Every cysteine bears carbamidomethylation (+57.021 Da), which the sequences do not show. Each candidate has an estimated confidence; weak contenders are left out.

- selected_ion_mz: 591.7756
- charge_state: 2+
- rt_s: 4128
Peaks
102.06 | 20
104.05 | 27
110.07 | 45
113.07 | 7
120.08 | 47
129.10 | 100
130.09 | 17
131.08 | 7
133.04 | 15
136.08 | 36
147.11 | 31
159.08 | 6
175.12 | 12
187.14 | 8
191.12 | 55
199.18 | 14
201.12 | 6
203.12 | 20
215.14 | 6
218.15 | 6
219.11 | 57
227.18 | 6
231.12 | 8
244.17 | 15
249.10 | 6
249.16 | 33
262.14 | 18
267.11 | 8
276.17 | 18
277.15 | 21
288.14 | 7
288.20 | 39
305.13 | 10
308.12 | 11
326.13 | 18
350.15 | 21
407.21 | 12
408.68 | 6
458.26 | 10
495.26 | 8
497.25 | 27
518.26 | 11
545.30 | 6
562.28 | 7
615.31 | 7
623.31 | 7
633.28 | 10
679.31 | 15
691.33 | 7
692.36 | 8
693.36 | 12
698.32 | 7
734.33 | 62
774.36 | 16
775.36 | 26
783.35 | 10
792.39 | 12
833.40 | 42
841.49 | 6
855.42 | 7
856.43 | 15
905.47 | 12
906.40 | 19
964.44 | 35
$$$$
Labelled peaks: y6 at 734.33, b2 at 219.11, a2 at 191.12, immonium F at 120.08, y7 at 833.40, y2 at 288.20, y8 at 964.44, immonium M at 104.05, b3 at 350.15, y1 at 175.12, y4 at 518.26, y5 at 633.28
Likeliest peptide: AFMVTDDDIR
Certainty: very high
PTMs: none
Formula: C50H79N13O18S
Calculated mass: 1181.5387 Da
Mass error: -1.7 ppm
Share of listed intensity explained: 35%
Neutral mass: 1181.537 Da
Stretches of unproven order: A1-F2

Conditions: This one is from Mus musculus. Conditions of this sample: genotype: wild type; health: healthy. The digestion used trypsin. MS instrument: Q Exactive HF-X | fragmentation: HCD.